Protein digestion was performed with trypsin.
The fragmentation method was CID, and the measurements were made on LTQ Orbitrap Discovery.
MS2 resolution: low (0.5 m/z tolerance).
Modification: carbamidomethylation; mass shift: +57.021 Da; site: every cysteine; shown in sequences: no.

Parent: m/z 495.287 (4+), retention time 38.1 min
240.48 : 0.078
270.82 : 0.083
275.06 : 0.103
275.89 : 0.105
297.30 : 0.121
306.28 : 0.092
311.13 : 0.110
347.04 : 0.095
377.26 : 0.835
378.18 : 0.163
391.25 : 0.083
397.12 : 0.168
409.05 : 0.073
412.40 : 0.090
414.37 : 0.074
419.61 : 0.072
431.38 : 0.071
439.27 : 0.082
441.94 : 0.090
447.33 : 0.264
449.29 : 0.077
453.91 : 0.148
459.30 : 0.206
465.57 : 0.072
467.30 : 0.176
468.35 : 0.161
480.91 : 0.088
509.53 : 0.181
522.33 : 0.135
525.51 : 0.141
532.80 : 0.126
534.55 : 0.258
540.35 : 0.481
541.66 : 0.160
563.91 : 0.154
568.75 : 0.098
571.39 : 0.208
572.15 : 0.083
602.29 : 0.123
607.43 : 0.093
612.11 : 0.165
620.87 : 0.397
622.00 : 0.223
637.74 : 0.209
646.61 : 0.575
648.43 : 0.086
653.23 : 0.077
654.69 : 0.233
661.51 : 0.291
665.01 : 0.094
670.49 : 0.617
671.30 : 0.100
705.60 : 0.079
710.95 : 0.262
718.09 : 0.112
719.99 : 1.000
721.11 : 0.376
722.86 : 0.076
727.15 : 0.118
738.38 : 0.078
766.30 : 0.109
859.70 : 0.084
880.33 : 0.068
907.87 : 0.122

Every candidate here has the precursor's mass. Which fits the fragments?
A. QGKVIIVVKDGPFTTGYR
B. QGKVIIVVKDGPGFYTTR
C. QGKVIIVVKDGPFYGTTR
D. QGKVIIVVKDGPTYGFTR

Candidate B. Matched b and y ions stand at 13 for A, 21 for B, 17 for C and 16 for D.

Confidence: 99%
Fragment ions: 719.99 = b14^2+, 377.26 = y3, 670.49 = y12^2+, 646.61 = b13^2+, 540.35 = y4, 620.87 = y11^2+, 571.39 = y10^2+, 378.18 = y3 isotope, 727.15 = y13^2+, 270.82 = y4^2+, 738.38 = b7, 414.37 = y11^3+, 419.61 = b8^2+, 431.38 = b13^3+, 880.33 = y8-H2O